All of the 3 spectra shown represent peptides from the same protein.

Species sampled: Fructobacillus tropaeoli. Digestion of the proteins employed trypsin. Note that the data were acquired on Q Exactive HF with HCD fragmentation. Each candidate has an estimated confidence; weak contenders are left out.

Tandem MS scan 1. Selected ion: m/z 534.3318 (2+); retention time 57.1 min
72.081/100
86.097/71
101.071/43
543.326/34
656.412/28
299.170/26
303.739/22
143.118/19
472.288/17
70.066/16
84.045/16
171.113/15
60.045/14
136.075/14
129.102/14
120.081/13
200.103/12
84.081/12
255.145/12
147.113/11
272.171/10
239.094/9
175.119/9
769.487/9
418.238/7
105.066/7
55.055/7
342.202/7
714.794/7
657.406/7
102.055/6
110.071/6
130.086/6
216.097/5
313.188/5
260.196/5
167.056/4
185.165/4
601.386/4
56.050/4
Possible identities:
  VAQLLASLPR (99%)
Fragment annotation:
72.081: imm(V)
86.097: imm(L/I)
101.071: imm(Q)
543.326: y5
656.412: y6
299.170: b3
143.118: a2
472.288: y4
70.066: imm(P)
84.045: imm(Q-NH3)
171.113: b2
60.045: imm(S)
200.103: AQ internal
255.145: y2-NH3
272.171: y2
175.119: y1
769.487: y7
313.188: AQL internal

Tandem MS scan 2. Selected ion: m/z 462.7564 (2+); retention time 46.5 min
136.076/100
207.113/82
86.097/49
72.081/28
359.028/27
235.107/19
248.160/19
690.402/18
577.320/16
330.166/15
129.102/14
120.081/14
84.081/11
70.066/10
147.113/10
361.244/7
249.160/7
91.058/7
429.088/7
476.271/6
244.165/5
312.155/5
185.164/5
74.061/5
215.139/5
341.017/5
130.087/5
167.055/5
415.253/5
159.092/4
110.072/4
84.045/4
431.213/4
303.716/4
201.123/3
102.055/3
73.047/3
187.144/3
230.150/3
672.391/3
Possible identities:
  AYLTDITK (99%)
Fragment annotation:
136.076: imm(Y)
207.113: a2
86.097: imm(L/I)
235.107: b2
248.160: y2
690.402: y6
577.320: y5
330.166: LTD internal
129.102: y1-H2O
84.081: imm(K-NH3)
147.113: y1
361.244: y3
476.271: y4
312.155: LTD-H2O internal
74.061: imm(T)
215.139: LT internal
130.087: y1-NH3
431.213: TDIT internal
187.144: LT-CO internal
230.150: y2-H2O
672.391: y6-H2O

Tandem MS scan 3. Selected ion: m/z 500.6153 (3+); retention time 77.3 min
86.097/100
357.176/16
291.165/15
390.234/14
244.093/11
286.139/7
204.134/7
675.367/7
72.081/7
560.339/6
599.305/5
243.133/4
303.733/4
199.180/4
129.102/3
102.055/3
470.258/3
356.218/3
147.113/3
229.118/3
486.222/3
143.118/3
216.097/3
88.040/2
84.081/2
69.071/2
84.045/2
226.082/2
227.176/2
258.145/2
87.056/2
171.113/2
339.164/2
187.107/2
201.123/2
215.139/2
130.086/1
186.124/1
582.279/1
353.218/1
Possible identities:
  NEIIEILDGIVSGK (99%)
Fragment annotation:
86.097: imm(L/I)
357.176: b3
291.165: y3
390.234: y4
244.093: b2
286.139: LDG internal
204.134: y2
675.367: y7
72.081: imm(V)
560.339: y6
599.305: b5
243.133: EI internal
199.180: II-CO internal
129.102: y1-H2O
102.055: imm(E)
470.258: b4
356.218: EII internal
147.113: y1
229.118: LD internal
143.118: GI-CO internal
216.097: a2
88.040: imm(D)
84.081: imm(K-NH3)
84.045: imm(E-H2O)
226.082: b2-H2O
227.176: II internal
87.056: a1
171.113: GI internal
339.164: b3-H2O
187.107: y2-NH3
201.123: LD-CO internal
215.139: EI-CO internal
130.086: y1-NH3
186.124: y2-H2O
582.279: b5-NH3

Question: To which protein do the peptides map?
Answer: Type I restriction enzyme endonuclease subunit (R53137_KAKDMLNK_01138, A0ABM9MXR0).

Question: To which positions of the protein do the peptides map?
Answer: VAQLLASLPR (304-313), AYLTDITK (603-610), NEIIEILDGIVSGK (900-913).

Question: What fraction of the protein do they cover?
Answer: The peptides cover 32 of the 1004 residues, i.e. 3%.